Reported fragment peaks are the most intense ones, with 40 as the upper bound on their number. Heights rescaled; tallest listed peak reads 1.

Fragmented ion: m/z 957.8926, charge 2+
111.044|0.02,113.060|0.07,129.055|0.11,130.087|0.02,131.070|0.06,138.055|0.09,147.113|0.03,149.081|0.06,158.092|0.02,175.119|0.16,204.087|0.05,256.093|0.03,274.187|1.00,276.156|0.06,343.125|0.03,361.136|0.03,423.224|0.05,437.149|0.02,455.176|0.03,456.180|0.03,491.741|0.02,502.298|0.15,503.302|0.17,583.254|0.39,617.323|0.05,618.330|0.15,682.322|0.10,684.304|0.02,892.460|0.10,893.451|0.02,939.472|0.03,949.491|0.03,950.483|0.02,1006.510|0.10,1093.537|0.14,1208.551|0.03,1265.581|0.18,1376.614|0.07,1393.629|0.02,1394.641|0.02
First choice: GTDSC[Carbamidomethyl]Q[Deamidated]GDSGGPLVC[Carbamidomethyl]FEK, probable, 90%; alternatively GTDSC[Carbamidomethyl]QGDSGGPLVC[Carbamidomethyl]FEK isolated at M+1, unlikely, 5%
The 1 Da shift has two readings: isotope or deamidation.
Modifications: carbamidomethylation on C5, deamidation on Q6 and carbamidomethylation on C15
Calculated monoisotopic mass: 1913.7771 Da
Matched intensity: 38%
Neutral mass: 1913.771 Da
Order not shown by the fragments: G1-S4, P12-L13
Ions assigned for the first candidate: 130.087 [y1-NH3+], 147.113 [y1+], 256.093 [b3-H2O+], 276.156 [y2+], 343.125 [b4-H2O+], 361.136 [b4+], 423.224 [y3+], 437.149 [internal C[Carbamidomethyl]FE], 583.254 [y4+], 682.322 [y5+], 892.460 [y7+], 949.491 [y8+], 1006.510 [y9+], 1093.537 [y10+], 1208.551 [y11+], 1265.581 [y12+], 1376.614 [y13-H2O+], 1394.641 [y13+]

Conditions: Biological source: Homo sapiens. Sample conditions: material: high density lipoprotein (HDL) particles; clinical group: healthy control; fraction: SCX salt step 2 mM; method: 2D SCX/RP LC-MS/MS, Q Exactive. Frag. method: HCD.